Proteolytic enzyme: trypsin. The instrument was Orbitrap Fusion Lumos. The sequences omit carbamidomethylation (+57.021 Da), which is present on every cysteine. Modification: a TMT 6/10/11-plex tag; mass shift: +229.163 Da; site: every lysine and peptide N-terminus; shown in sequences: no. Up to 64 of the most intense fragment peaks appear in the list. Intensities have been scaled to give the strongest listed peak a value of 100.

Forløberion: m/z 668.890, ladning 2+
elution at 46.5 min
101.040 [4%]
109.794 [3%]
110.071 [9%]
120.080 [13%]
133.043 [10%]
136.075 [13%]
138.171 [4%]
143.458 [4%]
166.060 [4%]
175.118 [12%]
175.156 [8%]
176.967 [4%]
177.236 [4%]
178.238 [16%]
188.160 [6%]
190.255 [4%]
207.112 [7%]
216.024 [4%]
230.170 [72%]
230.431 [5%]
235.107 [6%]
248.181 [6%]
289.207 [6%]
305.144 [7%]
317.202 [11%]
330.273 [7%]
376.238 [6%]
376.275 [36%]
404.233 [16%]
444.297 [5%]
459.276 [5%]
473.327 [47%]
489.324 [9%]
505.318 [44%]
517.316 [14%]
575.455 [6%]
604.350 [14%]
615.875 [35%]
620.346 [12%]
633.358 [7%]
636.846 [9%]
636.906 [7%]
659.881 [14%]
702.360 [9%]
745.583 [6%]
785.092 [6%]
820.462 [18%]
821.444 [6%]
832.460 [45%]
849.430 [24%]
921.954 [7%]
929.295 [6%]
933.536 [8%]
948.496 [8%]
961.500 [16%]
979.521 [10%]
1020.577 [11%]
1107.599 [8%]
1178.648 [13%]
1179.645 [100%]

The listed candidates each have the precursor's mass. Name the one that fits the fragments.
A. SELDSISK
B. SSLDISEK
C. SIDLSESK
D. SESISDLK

Select B (SSLDISEK).

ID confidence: 90%
Annotation:
- 230.170: tag ion
- 289.207: a1
- 317.202: b1
- 376.238: a2
- 376.275: y1
- 404.233: b2
- 489.324: a3
- 505.318: y2
- 517.316: b3
- 659.881: parent-H2O^2
- 820.462: y5
- 832.460: b6
- 933.536: y6
- 961.500: b7
- 1020.577: y7